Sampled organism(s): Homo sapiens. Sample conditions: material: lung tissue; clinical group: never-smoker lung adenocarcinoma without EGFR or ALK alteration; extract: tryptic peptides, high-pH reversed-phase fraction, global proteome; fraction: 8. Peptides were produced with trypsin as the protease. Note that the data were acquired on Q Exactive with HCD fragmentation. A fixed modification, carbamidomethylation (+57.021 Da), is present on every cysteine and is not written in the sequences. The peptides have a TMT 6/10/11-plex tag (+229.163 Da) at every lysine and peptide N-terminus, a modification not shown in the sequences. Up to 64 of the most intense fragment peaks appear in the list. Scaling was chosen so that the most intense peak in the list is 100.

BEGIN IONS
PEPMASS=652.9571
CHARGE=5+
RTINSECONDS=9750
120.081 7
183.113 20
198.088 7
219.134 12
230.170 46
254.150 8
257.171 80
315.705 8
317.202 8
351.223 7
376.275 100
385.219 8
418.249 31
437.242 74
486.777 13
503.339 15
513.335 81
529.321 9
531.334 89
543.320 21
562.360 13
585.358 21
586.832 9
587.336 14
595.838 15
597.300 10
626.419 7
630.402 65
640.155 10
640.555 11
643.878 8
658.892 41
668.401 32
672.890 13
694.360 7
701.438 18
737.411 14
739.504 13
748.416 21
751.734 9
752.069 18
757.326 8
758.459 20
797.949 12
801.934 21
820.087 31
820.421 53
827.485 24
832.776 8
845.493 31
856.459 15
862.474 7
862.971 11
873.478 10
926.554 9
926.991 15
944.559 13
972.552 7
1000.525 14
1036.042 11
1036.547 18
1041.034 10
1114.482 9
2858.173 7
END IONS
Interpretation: STLVAGSVVM(+15.99)AFEEVCPDRIDLIHK (99%)
Mass error: +4.3 ppm
Share of listed intensity explained: 61%
Cleavages seen: 20 of 24
Source protein: AP-3 complex subunit beta-1 (AP3B1, O00203)
Protein's organism: Homo sapiens
Stretches of unproven order: V9-M10, P17-D18, R19-D21
Peak labels:
120.081 → immonium F
230.170 → whole tag
257.171 → y2++
317.202 → b1
376.275 → y1
385.219 → internal DRI
418.249 → b2
503.339 → a3
513.335 → y2
531.334 → b3
562.360 → y7++
597.300 → internal PDRID
626.419 → y3
630.402 → b4
640.155 → precursor-CH4SO^5
668.401 → y9++
701.438 → b5
739.504 → y4
748.416 → y10++
758.459 → b6
797.949 → y11++
827.485 → b7-H2O
845.493 → b7
862.474 → y12++
862.971 → y12++ M+1
926.554 → b8-H2O
926.991 → y13++
944.559 → b8
1000.525 → y14++
1036.042 → y15++
1036.547 → y15++ M+1